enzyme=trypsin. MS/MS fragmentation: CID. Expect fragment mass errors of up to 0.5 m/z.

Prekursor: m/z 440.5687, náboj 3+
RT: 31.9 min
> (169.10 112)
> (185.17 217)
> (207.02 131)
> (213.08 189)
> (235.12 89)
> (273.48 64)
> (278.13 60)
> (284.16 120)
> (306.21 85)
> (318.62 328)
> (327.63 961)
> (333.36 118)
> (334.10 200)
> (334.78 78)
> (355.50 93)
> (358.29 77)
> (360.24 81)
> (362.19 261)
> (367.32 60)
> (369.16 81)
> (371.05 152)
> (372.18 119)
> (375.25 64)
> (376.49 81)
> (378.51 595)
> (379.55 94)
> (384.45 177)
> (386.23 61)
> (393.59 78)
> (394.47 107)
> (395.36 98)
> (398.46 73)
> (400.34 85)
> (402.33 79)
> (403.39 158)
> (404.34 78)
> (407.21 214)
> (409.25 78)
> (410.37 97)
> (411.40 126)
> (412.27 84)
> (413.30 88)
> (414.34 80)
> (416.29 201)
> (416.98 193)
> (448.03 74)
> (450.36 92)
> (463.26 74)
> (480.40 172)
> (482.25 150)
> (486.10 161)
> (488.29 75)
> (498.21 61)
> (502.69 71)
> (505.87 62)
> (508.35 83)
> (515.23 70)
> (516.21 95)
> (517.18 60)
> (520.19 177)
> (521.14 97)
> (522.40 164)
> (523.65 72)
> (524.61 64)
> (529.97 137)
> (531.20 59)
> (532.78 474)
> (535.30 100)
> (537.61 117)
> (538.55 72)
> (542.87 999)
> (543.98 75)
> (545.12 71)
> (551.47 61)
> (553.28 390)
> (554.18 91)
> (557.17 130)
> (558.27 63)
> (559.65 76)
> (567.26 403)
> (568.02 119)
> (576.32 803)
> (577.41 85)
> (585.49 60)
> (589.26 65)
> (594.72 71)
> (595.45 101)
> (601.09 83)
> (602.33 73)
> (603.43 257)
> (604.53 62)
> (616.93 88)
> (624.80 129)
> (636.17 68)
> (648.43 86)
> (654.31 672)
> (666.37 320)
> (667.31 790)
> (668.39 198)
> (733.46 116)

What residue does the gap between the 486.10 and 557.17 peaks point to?
The gap is 71.07, which matches alanine (A), residue mass 71.04.

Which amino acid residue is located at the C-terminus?
Lysine (K)

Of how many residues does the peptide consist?
Residue count: 13.

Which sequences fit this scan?
APSPSLLPASDHK
Confidence: 99%
Also possible: -

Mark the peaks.
169.10 b2; 284.16 y2; 327.63 y6++; 384.45 y7++; 486.10 y4; 532.78 y10++; 553.28 b6; 554.18 b6 isotope; 557.17 y5; 558.27 y5 isotope; 576.32 y11++; 624.80 y12++; 654.31 y6; 666.37 b7

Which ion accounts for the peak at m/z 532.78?
The peak at m/z 532.78 belongs to y10++, i.e. the last 10 residues (PSLLPASDHK), charge 2+.

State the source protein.
SH3 and multiple ankyrin repeat domains protein 1 (Shank1, D3YZU1, Mus musculus), residues 2004 to 2016 (not unique: other genes encoding it, 1).

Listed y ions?
y2, y4, y5, y6, y7, y10, y11 and y12.